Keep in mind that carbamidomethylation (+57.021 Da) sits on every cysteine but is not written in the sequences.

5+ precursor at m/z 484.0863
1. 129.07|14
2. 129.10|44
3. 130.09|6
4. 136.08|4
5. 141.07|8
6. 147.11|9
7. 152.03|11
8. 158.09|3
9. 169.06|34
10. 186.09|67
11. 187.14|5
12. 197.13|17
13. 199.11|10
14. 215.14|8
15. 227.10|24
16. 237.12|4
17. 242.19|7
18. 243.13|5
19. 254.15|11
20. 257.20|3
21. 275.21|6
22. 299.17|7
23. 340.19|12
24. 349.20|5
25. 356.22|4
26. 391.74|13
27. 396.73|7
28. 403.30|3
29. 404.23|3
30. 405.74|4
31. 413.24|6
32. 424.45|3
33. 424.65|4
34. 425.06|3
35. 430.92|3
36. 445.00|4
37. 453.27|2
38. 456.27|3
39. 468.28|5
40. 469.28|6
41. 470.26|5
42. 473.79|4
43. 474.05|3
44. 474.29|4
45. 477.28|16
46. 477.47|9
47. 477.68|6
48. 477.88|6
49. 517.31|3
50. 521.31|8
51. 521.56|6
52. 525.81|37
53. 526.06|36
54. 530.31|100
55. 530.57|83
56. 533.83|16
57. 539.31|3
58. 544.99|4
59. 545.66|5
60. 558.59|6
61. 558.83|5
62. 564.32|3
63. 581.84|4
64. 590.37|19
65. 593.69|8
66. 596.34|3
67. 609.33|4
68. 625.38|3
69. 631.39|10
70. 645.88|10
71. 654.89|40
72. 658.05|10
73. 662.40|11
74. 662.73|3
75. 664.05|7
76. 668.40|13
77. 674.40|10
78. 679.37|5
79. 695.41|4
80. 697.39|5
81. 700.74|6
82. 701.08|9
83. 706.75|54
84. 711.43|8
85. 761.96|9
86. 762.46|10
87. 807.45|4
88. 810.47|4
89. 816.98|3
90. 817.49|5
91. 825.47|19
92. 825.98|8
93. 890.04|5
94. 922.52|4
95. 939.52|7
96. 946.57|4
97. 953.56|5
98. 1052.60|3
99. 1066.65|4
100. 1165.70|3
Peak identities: {"147.11": "y1 +K", "275.21": "y2 +K", "403.30": "y3 +K", "662.40": "y5 +MQ", "825.47": "y6 +Y", "413.24": "y6(2+)", "953.56": "y7 +K", "477.28": "y7(2+)", "1066.65": "y8 +L", "533.83": "y8(2+)", "356.22": "y8(3+)", "590.37": "y9(2+) +I", "654.89": "y10(2+) +E", "711.43": "y11(2+) +L", "761.96": "y12(2+) +T", "825.98": "y13(2+) +Q", "890.04": "y14(2+) +K", "593.69": "y14(3+)", "946.57": "y15(2+) +I", "631.39": "y15(3+)", "674.40": "y16(3+) +E", "706.75": "y17(3+) +P", "424.45": "y17(5+)", "186.09": "b2 +GQ", "299.17": "b3 +I", "129.10": "y1-18", "130.09": "y1-17", "257.20": "y2-18", "645.88": "y10-18(2+)", "816.98": "y13-18(2+)", "169.06": "b2-17", "158.09": "a2", "340.19": "int IPE", "453.27": "int IPEI", "468.28": "int PEIK", "596.34": "int PEIKQ", "697.39": "int PEIKQT", "136.08": "immonium Y", "424.65": "y17(5+) isotope", "762.46": "y12(2+) isotope", "817.49": "y13-18(2+) isotope"}
Top hit: GQIPEIKQTLEILKYMQKKK - 99%
Modified residues: none
Monoisotopic mass: 2415.3923 Da
Precursor error: +1.1 ppm
Source protein: Prefoldin subunit 3 (VBP1, P61758)
Taxon: Homo sapiens
Order not shown by the fragments: G1-Q2, M16-Q17

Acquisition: The sample under study is from Homo sapiens. Digestion: trypsin. Peptide fragmentation: HCD.